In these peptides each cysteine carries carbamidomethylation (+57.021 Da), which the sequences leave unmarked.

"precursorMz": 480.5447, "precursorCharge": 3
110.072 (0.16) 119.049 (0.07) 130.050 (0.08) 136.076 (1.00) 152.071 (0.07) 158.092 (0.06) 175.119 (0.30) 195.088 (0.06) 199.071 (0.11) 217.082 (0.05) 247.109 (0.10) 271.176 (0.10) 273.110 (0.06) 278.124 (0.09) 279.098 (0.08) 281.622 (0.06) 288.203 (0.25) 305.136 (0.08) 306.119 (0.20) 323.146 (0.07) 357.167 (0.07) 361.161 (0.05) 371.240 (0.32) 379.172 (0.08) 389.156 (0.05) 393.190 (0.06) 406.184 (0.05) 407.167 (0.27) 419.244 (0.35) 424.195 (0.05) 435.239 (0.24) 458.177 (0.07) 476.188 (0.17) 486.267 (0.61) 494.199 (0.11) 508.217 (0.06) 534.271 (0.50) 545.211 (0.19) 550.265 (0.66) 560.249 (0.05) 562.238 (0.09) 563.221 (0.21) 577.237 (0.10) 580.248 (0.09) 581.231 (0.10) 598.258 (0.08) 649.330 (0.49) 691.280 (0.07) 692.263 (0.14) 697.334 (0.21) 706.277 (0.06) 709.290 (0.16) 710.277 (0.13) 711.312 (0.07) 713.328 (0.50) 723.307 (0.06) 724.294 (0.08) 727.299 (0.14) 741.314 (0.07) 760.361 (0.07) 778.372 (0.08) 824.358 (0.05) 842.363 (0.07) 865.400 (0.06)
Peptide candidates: {"QGHTSSEYDM[Oxidation]LR": "confident, 99%"}
Mods: oxidation on M10
Mass error: -1.7 ppm
Protein match: Transcription initiation factor TFIID subunit 7-like (TAF7L, Q5H9L4)
Protein positions: 311-322
Measured neutral mass: 1438.612 Da
Order not fixed by the main ion series: Q1-H3
Peaks accounted for: imm(Y) at 136.076, y4 at 550.265, y4-CH4SO at 486.267, y5 at 713.328, y5-CH4SO at 649.330, y3-CH4SO at 371.240, y1 at 175.119, b4-NH3 at 407.167, y2 at 288.203, y3 at 435.239, b3-NH3 at 306.119, b7-H2O at 709.290, imm(H) at 110.072, b7 at 727.299, b7-NH3 at 710.277, int. SE-H2O at 199.071, b5-NH3 at 494.199, b5-H2O²⁺ at 247.109, b6-NH3 at 581.231, y2-NH3 at 271.176, b6-H2O at 580.248, b6 at 598.258, y6-CH4SO at 778.372, int. YD at 279.098, b3-H2O at 305.136, y5²⁺ at 357.167, b3 at 323.146, y6 at 842.363, a2 at 158.092, int. GH at 195.088, y7-CH4SO at 865.400, int. SE at 217.082, b4 at 424.195, b4-H2O at 406.184, y6-H2O at 824.358

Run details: Species of origin: Homo sapiens. The proteins had been digested by trypsin. Fragmentation used: HCD.